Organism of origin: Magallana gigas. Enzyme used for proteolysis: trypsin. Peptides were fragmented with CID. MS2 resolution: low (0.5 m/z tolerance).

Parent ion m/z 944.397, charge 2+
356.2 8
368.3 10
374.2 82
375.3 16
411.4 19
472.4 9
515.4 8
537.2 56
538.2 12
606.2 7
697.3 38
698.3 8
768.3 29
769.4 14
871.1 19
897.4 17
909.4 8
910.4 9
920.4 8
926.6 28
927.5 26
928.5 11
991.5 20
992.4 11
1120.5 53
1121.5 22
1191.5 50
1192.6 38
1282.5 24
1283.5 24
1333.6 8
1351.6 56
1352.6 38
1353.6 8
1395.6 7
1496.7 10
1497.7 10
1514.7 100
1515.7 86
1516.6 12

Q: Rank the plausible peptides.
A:
* EAEYIGKEAEAC(+57.02)YPEE	near certain, 99%

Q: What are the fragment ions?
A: {"y3": 374.2, "y4": 537.2, "y5": 697.3, "y6": 768.3, "y7": 897.4, "y11": 1282.5, "y12": 1395.6, "b5": 606.2, "b8": 920.4, "b9": 991.5, "b10": 1120.5, "b11": 1191.5, "b12": 1351.6, "b13": 1514.7, "y3-H2O": 356.2, "b12-H2O": 1333.6, "b13-H2O": 1496.7, "b15²⁺ or y15-H2O²⁺": 871.1, "y3 isotope": 375.3, "y4 isotope": 538.2, "y6 isotope": 769.4, "b9 isotope": 992.4, "b10 isotope": 1121.5, "b11 isotope": 1192.6, "y11 isotope": 1283.5, "b12 isotope": 1352.6, "b13-H2O isotope": 1497.7, "b13 isotope": 1515.7}

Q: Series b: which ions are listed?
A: b5, b8, b9, b10, b11, b12 and b13.